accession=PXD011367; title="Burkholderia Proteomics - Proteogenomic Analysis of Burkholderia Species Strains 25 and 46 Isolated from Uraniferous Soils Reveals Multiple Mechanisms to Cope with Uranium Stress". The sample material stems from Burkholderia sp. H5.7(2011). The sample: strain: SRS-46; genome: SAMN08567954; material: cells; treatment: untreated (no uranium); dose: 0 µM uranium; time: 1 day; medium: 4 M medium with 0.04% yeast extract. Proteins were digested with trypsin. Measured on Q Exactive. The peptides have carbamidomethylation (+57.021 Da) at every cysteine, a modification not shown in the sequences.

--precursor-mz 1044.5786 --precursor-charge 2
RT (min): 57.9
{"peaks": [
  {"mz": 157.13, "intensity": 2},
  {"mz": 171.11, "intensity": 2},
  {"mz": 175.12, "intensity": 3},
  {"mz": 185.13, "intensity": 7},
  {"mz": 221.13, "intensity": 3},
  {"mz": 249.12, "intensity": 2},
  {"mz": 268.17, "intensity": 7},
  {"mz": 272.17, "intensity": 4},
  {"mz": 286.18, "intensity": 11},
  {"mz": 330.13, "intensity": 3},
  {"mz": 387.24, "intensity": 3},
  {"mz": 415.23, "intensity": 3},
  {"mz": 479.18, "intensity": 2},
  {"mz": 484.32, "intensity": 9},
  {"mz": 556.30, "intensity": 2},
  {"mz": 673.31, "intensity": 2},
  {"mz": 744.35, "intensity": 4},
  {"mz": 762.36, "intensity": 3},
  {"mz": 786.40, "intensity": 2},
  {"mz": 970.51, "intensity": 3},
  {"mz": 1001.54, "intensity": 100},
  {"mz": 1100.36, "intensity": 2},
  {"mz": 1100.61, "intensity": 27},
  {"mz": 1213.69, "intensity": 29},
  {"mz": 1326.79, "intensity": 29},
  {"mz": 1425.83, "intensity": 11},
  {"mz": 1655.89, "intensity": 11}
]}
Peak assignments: 175.12 y1+ | 272.17 y2+ | 484.32 y4+ | 1001.54 y9+ | 1100.61 y10+ | 1213.69 y11+ | 1326.79 y12+ | 1425.83 y13+ | 1655.89 y15+ | 185.13 b2+ | 286.18 b3+ | 762.36 b7+ | 268.17 b3-H2O+ | 415.23 b4-H2O+ | 744.35 b7-H2O+ | 970.51 b9-H2O+ | 157.13 a2+ | 221.13 int(TF-CO) | 249.12 int(TF) | 330.13 int(DDV) | 479.18 int(TFDD)
Ranked matches: {"ALTFDDVLLVPAFSDVLPR": "almost certain, 99%"}
Modified residues: none
Elemental formula: C98H154N22O28
Monoisotopic mass: 2087.1303 Da
Mass error: +5.9 ppm
Bonds covered: 11 of 18